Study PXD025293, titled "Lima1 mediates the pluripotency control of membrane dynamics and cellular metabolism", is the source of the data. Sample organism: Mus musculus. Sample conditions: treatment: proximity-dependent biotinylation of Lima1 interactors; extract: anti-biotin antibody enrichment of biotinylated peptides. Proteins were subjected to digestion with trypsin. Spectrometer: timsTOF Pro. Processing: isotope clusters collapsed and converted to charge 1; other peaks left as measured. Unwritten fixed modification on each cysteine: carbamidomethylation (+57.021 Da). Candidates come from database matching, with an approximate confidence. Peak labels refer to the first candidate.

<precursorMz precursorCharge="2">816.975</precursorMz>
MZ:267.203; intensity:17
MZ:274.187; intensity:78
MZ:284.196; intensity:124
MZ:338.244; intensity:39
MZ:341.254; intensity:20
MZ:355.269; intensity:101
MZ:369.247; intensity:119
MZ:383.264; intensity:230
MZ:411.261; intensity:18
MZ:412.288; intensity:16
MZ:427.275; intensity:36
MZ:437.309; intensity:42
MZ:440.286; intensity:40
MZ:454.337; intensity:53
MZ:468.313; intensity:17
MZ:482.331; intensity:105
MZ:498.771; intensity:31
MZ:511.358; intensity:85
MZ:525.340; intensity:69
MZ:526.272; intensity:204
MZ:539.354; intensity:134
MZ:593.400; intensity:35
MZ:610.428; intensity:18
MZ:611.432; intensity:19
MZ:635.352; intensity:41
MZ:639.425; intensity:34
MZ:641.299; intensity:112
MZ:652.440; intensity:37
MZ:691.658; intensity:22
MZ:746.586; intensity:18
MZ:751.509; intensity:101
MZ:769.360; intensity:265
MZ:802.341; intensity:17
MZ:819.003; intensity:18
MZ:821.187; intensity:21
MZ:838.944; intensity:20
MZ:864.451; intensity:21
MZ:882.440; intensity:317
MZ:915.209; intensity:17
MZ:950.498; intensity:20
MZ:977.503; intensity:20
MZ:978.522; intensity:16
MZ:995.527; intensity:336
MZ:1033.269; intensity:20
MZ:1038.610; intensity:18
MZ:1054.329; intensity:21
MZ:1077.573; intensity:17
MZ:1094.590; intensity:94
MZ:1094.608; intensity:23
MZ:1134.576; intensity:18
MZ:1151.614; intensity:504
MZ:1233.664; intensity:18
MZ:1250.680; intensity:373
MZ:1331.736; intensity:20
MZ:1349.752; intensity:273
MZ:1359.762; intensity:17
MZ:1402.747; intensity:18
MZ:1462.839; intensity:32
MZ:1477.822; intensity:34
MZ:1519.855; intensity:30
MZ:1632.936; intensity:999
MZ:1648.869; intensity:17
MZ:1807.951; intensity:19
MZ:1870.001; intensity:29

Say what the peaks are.
274.187 y2
284.196 b3
355.269 a4
369.247 internal GIVV
383.264 b4
454.337 a5
482.331 b5
511.358 a6
526.272 y4
539.354 b6
641.299 y5
751.509 b8
769.360 y6
882.440 y7
995.527 y8
1077.573 y9-NH3
1094.590 y9
1151.614 y10
1233.664 y11-NH3
1250.680 y11
1331.736 y12-H2O
1349.752 y12
1359.762 b13
1462.839 y13
1519.855 y14
1632.936 parent

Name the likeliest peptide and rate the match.
LGIVVGVLLQDHDVR - 0.99

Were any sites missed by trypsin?
It has none.

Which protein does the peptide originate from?
CCR4-NOT transcription complex subunit 1 (Cnot1, Q6ZQ08), residues 1966 to 1980.

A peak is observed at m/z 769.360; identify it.
mz=769.360; ion=y6; description=the last 6 residues (QDHDVR), charge 1+